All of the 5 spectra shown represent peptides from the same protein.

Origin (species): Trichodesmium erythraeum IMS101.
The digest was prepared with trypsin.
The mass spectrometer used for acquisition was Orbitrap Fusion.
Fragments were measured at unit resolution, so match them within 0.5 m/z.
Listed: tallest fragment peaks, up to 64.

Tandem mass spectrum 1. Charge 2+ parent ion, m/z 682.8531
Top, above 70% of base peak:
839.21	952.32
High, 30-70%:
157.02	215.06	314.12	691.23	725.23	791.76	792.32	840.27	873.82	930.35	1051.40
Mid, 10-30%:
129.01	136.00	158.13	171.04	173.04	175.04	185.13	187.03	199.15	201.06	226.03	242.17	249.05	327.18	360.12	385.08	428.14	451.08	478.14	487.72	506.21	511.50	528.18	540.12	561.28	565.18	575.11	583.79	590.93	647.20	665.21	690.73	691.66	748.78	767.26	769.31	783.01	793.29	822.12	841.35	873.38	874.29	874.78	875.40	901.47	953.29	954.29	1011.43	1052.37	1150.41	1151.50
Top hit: VDVVINC(cam)SGVFR
Match confidence: 99%
Runners-up: none close
Ion assignments:
y1: 175.04
y4: 478.14
y5: 565.18
y6: 725.23
y7: 839.21
y8: 952.32
y9: 1051.40
y10: 1150.41
b2: 215.06
b3: 314.12
y1-H2O: 157.02
a2: 187.03
a4: 385.08
y7 iso1: 840.27
y8 iso1: 953.29
y9 iso1: 1052.37
y10 iso1: 1151.50

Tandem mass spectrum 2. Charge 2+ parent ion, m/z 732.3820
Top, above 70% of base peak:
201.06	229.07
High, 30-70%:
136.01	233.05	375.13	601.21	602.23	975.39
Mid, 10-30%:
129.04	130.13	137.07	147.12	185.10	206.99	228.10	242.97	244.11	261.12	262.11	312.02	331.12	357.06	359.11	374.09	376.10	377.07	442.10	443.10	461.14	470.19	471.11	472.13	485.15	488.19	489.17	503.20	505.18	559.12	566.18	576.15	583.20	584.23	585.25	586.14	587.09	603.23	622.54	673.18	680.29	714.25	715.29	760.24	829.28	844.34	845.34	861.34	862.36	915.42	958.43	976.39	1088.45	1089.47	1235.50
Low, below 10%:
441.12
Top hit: DLFINQMNLLDK
Match confidence: 99%
Runners-up: none close
Ion assignments:
y1: 147.12
y2: 262.11
y3: 375.13
y4: 488.19
y7: 861.34
y8: 975.39
y9: 1088.45
y10: 1235.50
b2: 229.07
b3: 376.10
b4: 489.17
b5: 603.23
y1-H2O: 129.04
y4-H2O: 470.19
b6-NH3: 714.25
a2: 201.06
a4: 461.14
b5-H2O or y5-NH3: 585.25
b7-H2O or y7-NH3: 844.34
y8-NH3 or b8-H2O: 958.43

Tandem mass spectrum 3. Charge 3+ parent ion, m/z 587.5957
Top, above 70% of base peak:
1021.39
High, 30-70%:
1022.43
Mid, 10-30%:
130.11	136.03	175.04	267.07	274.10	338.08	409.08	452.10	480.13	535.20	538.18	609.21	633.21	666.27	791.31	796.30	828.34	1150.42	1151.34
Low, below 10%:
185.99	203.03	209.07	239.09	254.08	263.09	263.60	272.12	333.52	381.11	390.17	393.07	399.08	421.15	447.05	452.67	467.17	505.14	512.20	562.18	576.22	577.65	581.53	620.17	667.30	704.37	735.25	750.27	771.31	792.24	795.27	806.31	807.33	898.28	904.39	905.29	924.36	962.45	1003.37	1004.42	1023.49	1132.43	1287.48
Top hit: MAAEAHEPEEMNFVR
Match confidence: 99%
Runners-up: none close
Ion assignments:
y1: 175.04
y2: 274.10
y3: 421.15
y4: 535.20
y5: 666.27
y6: 795.27
y7: 924.36
y8: 1021.39
y9: 1150.42
y9 2+: 576.22
y10: 1287.48
b2: 203.03
y8-H2O: 1003.37
y9-H2O: 1132.43
y14-H2O 2+: 806.31
y5 iso1: 667.30
y8-H2O iso1: 1004.42
y8 iso1: 1022.43
y9 iso1: 1151.34

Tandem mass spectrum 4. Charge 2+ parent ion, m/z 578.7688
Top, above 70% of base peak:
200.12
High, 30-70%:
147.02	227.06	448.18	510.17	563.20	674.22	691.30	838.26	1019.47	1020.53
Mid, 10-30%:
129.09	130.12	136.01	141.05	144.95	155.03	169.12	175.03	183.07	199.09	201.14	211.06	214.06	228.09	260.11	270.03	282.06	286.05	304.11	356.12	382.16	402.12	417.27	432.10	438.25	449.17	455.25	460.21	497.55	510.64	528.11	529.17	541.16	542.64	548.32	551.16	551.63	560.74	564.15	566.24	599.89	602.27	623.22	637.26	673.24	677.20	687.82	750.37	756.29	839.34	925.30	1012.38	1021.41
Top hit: SGSSFQDGMLK
Match confidence: 99%
Runners-up: none close
Ion assignments:
y1: 147.02
y2: 260.11
y4: 448.18
y5: 563.20
y5 2+: 282.06
y6: 691.30
y7: 838.26
y8: 925.30
y9: 1012.38
b2: 144.95
y1-H2O: 129.09
y6-H2O: 673.24
y6-NH3: 674.22
b3-H2O: 214.06
y5 iso1: 564.15
y7 iso1: 839.34

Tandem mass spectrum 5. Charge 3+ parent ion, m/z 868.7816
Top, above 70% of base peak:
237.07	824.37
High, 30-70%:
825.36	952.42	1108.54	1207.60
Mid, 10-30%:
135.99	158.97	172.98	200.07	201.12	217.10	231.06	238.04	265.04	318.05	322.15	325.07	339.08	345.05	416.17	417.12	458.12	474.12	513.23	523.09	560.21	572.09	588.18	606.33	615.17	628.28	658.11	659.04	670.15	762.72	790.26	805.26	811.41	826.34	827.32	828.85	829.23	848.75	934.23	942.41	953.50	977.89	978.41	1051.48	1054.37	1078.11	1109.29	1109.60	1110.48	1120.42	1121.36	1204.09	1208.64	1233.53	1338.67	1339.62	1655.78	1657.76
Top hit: TYGESLAQVMWMVGVKPVPDALGR
Match confidence: 99%
Runners-up: none close
Ion assignments:
y3: 345.05
y4: 416.17
y6: 628.28
y8: 824.37
y9: 952.42
y10: 1051.48
y11: 1108.54
y12: 1207.60
y13: 1338.67
y13 2+: 670.15
y14 2+: 762.72
y15: 1655.78
y15 2+: 828.85
y17 2+: 942.41
y18 2+: 977.89
b2: 265.04
b3: 322.15
y5-H2O: 513.23
a2: 237.07
immonium Y: 135.99
immonium W: 158.97
y8 iso1: 825.36
y9 iso1: 953.50
y12 iso1: 1208.64

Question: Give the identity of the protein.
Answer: magnesium chelatase (Tery_3224, Q10ZI2).

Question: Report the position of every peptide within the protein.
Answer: SGSSFQDGMLK (152-162), TYGESLAQVMWMVGVKPVPDALGR (990-1013), VDVVINCSGVFR (1030-1041), DLFINQMNLLDK (1042-1053), MAAEAHEPEEMNFVR (1057-1071).

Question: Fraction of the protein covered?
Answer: They account for 74 of the protein's 1329 residues (6%).